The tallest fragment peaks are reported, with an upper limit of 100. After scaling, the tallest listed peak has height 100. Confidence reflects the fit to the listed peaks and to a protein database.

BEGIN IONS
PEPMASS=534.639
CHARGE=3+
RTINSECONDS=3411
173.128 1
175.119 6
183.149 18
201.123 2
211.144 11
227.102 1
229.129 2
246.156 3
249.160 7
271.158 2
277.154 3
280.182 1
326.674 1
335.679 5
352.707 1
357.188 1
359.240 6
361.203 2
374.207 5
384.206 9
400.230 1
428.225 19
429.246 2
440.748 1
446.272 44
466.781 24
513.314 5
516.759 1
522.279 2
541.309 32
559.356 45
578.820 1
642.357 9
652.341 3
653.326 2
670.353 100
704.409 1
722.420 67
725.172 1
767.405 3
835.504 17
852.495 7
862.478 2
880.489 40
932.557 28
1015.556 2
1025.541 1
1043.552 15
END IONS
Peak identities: {"y1 +R": 175.119, "y2 +A": 246.156, "y3 +I": 359.240, "y4 +S": 446.272, "y5 +L": 559.356, "y5^2+": 280.182, "y6 +Y": 722.420, "y7 +L": 835.504, "y8 +P": 932.557, "y8^2+": 466.781, "b3 +REA": 357.188, "b4 +A": 428.225, "b5 +L": 541.309, "b5^2+": 271.158, "b6 +E": 670.353, "b6^2+": 335.679, "b7 +P": 767.405, "b7^2+": 384.206, "b8 +L": 880.489, "b8^2+": 440.748, "b9 +Y": 1043.552, "b9^2+": 522.279, "b10^2+ +L": 578.820, "y2-NH3": 229.129, "y4-NH3": 429.246, "y6-H2O": 704.409, "y6-H2O^2+": 352.707, "b6-H2O": 652.341, "b6-NH3": 653.326, "b6-H2O^2+": 326.674, "b8-H2O": 862.478, "b9-H2O": 1025.541, "a4": 400.230, "a5": 513.314, "a6": 642.357, "a8": 852.495, "a9": 1015.556, "int LS-CO": 173.128, "int PL-CO": 183.149, "int LS": 201.123, "int PL": 211.144, "int EP": 227.102, "int LY-CO": 249.160, "int LY": 277.154, "int PLY": 374.207}
Proposed peptide: REAALEPLYLSIAR - near certain, 99%
Molecular formula: C72H120N20O21
Cleavages seen: 11 of 13
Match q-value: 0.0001
Source protein: Acetyl-CoA carboxylase ACC1 (ACC1, S8FE00)
Residues: 2465-2478
Taxon: Toxoplasma gondii
Measured neutral mass: 1600.895 Da
Order taken from the database: R1-A3

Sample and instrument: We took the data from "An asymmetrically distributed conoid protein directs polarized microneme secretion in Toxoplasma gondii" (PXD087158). Sampled organism(s): Toxoplasma gondii ME49. Sample conditions: extract: streptavidin enrichment of biotinylated proteins, in-gel tryptic digest. The proteins were cleaved with trypsin.